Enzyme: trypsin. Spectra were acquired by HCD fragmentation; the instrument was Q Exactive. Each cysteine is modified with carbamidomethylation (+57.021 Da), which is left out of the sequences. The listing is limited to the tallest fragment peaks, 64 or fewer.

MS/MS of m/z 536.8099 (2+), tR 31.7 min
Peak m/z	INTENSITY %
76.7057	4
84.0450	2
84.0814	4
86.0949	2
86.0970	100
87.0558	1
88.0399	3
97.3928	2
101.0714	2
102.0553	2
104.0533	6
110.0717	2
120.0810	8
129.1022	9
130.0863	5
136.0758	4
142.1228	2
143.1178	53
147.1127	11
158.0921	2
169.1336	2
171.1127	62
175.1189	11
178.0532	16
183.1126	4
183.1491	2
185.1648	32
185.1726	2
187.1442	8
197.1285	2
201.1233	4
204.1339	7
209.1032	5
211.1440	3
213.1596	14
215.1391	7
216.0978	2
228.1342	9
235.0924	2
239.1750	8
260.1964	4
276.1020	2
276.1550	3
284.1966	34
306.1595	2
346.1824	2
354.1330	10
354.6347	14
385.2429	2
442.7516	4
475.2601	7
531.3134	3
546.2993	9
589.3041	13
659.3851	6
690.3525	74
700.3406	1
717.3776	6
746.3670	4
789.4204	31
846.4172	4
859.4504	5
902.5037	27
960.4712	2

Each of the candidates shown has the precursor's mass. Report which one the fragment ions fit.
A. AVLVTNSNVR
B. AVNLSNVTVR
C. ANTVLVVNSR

A, namely AVLVTNSNVR. Counting the matched b and y ions gives 8 for A, 3 for B and 2 for C.

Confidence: 0.99
Assigned peaks: 175.1189: y1 | 475.2601: y4 | 589.3041: y5 | 690.3525: y6 | 789.4204: y7 | 902.5037: y8 | 171.1127: b2 | 284.1966: b3 | 158.0921: y1-17 | 442.7516: y8-18^2 | 143.1178: a2 | 183.1126: int. VT-18 | 185.1648: int. VL-28 | 201.1233: int. VT | 213.1596: int. VL | 216.0978: int. TN | 86.0970: Imm-L/I | 87.0558: Imm-N